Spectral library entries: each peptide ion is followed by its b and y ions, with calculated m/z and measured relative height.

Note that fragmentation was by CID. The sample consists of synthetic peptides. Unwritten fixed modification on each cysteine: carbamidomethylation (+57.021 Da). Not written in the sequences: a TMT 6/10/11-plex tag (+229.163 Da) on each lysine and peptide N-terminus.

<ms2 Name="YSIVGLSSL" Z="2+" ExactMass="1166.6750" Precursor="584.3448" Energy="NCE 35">
<mass_to_charge>219.134 306.166 393.234 419.250 476.271 480.266 593.350 692.418 749.440 862.524 949.556 1036.588</mass_to_charge>
<rel_int>12 34 1 5 22 3 9 24 8 100 23 4</rel_int>
<label>"y(2)" "y(3)" "b(1)" "y(4)" "y(5)" "b(2)" "b(3)" "b(4)" "b(5)" "b(6)" "b(7)" "b(8)"</label>
</ms2>

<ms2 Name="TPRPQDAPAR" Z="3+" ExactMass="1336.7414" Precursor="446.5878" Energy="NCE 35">
<mass_to_charge>175.119 246.156 292.690 329.169 331.218 341.216 343.209 377.696 405.245 414.246 428.271 455.746 462.759 498.277 504.273 529.273 546.804 582.322 584.372 657.331 754.384</mass_to_charge>
<rel_int>21 6 17 2 23 10 7 18 6 86 44 5 100 29 4 18 15 72 2 2 13</rel_int>
<label>"y(1)" "y(2)" "b(3) 2+" "y(6) 2+" "b(1)" "b(4) 2+" "y(3)" "y(7) 2+" "b(5) 2+" "y(4)" "b(2)" "y(8) 2+" "b(6) 2+" "b(7) 2+" "y(9) 2+" "y(5)" "b(8) 2+" "b(9) 2+" "b(3)" "y(6)" "y(7)"</label>
</ms2>

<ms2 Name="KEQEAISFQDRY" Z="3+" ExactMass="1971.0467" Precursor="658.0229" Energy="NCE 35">
<mass_to_charge>294.218 338.182 358.739 422.768 453.209 464.730 487.290 522.808 564.770 579.350 581.268 587.428 622.866 628.799 693.320 696.400 716.471 728.336 760.430 815.368 817.943 844.529 928.452 973.572 999.489 1044.609 1128.532 1157.693 1256.591</mass_to_charge>
<rel_int>4 31 24 14 2 2 49 57 12 49 6 12 20 6 2 4 6 6 16 27 100 2 10 2 12 2 2 2 4</rel_int>
<label>"b(1) 2+" "y(2)" "b(2) 2+" "b(3) 2+" "y(3)" "y(7) 2+" "b(4) 2+" "b(5) 2+" "y(9) 2+" "b(6) 2+" "y(4)" "b(1)" "b(7) 2+" "y(10) 2+" "y(11) 2+" "b(8) 2+" "b(2)" "y(5)" "b(9) 2+" "y(6)" "b(10) 2+" "b(3)" "y(7)" "b(4)" "y(8)" "b(5)" "y(9)" "b(6)" "y(10)"</label>
</ms2>

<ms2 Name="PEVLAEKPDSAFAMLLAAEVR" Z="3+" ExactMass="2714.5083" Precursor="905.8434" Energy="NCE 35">
<mass_to_charge>274.187 456.266 474.267 487.279 545.304 555.334 560.813 613.381 658.388 661.908 668.418 697.361 719.421 739.455 762.937 771.472 798.456 868.498 871.990 907.509 924.516 973.550 989.037 1024.556 1029.571 1081.098 1086.113 1120.618 1121.631 1130.632 1157.150 1191.655 1195.154 1221.671 1225.756 1271.206 1278.688 1393.714 1490.767</mass_to_charge>
<rel_int>4 14 2 1 3 10 1 29 4 2 10 1 100 8 4 6 12 16 18 5 15 32 6 11 26 15 15 8 18 14 3 4 2 11 3 6 44 1 15</rel_int>
<label>"y(2)" "b(2)" "y(4)" "y(9) 2+" "y(5)" "b(3)" "y(10) 2+" "b(7) 2+" "y(6)" "b(8) 2+" "b(4)" "y(13) 2+" "b(9) 2+" "b(5)" "b(10) 2+" "y(7)" "b(11) 2+" "b(6)" "b(12) 2+" "b(13) 2+" "y(15) 2+" "y(9)" "y(16) 2+" "y(17) 2+" "b(15) 2+" "y(18) 2+" "b(16) 2+" "y(10)" "b(17) 2+" "y(19) 2+" "b(18) 2+" "y(11)" "y(20) 2+" "b(19) 2+" "b(7)" "b(20) 2+" "y(12)" "y(13)" "y(14)"</label>
</ms2>